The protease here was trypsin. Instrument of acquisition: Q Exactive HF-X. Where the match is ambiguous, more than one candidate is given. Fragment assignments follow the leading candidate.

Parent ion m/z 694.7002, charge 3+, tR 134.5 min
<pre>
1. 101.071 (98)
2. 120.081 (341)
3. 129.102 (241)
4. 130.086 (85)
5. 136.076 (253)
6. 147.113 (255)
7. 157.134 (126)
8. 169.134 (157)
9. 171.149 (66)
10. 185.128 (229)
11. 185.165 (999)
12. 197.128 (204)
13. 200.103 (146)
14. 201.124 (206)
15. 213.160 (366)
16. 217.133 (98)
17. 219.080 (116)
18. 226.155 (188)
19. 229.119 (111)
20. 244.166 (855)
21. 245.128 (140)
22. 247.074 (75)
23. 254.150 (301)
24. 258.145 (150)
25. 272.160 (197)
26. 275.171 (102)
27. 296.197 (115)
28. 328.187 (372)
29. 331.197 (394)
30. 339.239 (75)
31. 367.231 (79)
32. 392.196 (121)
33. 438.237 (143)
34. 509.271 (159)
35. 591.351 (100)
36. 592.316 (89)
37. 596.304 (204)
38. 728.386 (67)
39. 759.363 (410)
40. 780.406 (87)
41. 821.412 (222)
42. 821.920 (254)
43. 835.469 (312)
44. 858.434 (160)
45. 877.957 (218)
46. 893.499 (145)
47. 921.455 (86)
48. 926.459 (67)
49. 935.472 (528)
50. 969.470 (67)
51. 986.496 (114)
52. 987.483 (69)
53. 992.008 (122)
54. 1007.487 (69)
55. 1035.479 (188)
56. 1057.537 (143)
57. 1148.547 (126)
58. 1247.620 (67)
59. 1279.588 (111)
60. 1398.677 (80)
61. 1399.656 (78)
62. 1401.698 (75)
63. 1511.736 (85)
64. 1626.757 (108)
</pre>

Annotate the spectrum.
y1 +K at 147.113, y2 +P at 244.166, y3 +S at 331.197, y5 +FL at 591.351, y7 +PF at 835.469, y12++ at 728.386, y14++ +GE at 821.412, y15++ +I at 877.957, y16++ +D at 935.472, y17++ +L at 992.008, b2 +VL at 213.160, b3 +D at 328.187, b10 at 1148.547, b11 +V at 1247.620, y1-H2O at 129.102, y1-NH3 at 130.086, y2-H2O at 226.155, y16-H2O++ at 926.459, a2 at 185.165, internal VP-CO at 169.134, internal VP at 197.128, internal LS at 201.124, internal PF-CO at 217.133, internal LD at 229.119, internal PF at 245.128, internal PFF at 392.196, internal PFFLS at 592.316, imm. F at 120.081, imm. Y at 136.076, y14++ iso1 at 821.920

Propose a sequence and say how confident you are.
VLDIGEDRYSVPFFLSPK
Est. probability: 85%
Alternative assignments: VIDIGEDRYSVPFFLSPK - 15%

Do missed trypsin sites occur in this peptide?
The missed-cleavage count is 1, with no cut after R8.

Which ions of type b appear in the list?
b2, b3, b10 and b11.

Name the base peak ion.
Assignment for m/z 185.165: a2, i.e. the first 2 residues (VL), charge 1+, minus CO.

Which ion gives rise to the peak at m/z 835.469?
m/z 835.469, ion y7, the last 7 residues (PFFLSPK), charge 1+.